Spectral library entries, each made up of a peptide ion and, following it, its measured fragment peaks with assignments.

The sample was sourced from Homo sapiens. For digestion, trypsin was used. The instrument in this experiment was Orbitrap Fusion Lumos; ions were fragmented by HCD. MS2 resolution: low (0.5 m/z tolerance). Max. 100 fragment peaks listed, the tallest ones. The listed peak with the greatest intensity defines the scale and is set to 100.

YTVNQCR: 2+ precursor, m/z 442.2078
110.2	7	?
115.2	3	?
119.1	2	?
120.2	4	?
129.2	6	?
136.1	100	?
137.1	8	?
147.1	3	?
149.0	8	?
155.1	5	?
157.2	6	y1-H2O
158.2	3	?
167.1	5	?
173.2	11	?
174.2	2	?
175.2	17	y1
183.2	3	?
185.1	5	?
192.1	44	?
193.2	5	?
201.1	4	?
202.1	9	?
203.1	2	?
214.1	4	?
221.1	39	?
224.2	3	?
226.1	2	?
230.2	7	?
231.2	2	?
237.1	41	a2
238.2	7	?
239.1	14	?
240.2	2	?
242.1	3	?
243.2	6	?
244.1	4	?
247.1	17	b2-H2O
248.1	3	?
249.2	2	?
258.1	3	?
265.1	16	b2
266.1	6	?
278.1	7	y2
281.2	5	?
285.1	4	?
299.0	7	?
301.3	3	?
310.1	3	?
313.2	2	?
314.2	2	?
318.3	2	?
325.2	4	?
329.3	3	?
335.1	16	?
336.2	3	?
346.2	4	b3-H2O
355.2	10	?
371.2	2	?
372.1	2	?
389.2	6	y3-NH3
401.3	3	?
402.1	6	?
403.0	2	?
406.2	15	y3
407.2	5	y3 13C
419.4	5	?
424.4	10	?
425.3	4	?
433.1	2	?
433.9	6	?
468.2	2	?
486.2	4	?
503.3	10	y4-NH3
518.3	3	?
520.2	60	y4
521.2	13	y4 13C
522.2	2	?
529.9	4	?
531.1	3	?
551.3	6	?
578.4	2	?
585.3	2	?
602.3	5	?
617.4	7	?
618.4	3	?
619.3	96	y5
620.3	28	y5 13C
621.3	6	?
664.3	4	?
676.3	4	?
702.4	4	?
703.4	3	?
720.3	55	y6
721.3	18	y6 13C
722.3	3	?
730.3	8	?
731.3	5	?
745.4	6	?
746.5	3	?
801.5	2	?
Probability: 99%